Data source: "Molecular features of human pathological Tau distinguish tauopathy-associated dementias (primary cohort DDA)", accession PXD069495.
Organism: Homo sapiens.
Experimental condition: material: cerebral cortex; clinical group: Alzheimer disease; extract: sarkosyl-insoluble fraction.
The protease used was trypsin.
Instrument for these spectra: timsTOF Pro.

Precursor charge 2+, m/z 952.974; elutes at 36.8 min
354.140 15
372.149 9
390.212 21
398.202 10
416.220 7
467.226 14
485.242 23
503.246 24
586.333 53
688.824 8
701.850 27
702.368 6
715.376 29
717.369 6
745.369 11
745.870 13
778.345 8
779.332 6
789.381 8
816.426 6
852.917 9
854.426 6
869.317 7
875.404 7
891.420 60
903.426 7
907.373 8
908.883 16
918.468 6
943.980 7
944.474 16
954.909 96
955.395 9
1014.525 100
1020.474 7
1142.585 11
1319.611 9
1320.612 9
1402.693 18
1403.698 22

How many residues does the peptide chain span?
Peptide length = 18 residues.

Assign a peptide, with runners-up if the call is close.
ISGASSPYQPTTEPVSQR (confidence 0.99)

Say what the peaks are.
- y3, 390.212
- y5, 586.333
- y6, 715.376
- y7, 816.426
- y9, 1014.525
- y10, 1142.585
- y12, 1402.693
- y12(2+), 701.850
- y13(2+), 745.369
- y16(2+), 852.917
- b5, 416.220
- b6, 503.246
- b9, 891.420
- b13, 1319.611
- b5-H2O, 398.202
- b6-H2O, 485.242
- precursor-H2O(2+), 943.980
- precursor-NH3(2+), 944.474
- y13(2+) iso1, 745.870
- b13 iso1, 1320.612
- y12 iso1, 1403.698

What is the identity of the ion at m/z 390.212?
Ion y3 is the peak at m/z 390.212: the last 3 residues (SQR), charge 1+.

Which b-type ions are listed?
b5, b6, b9 and b13.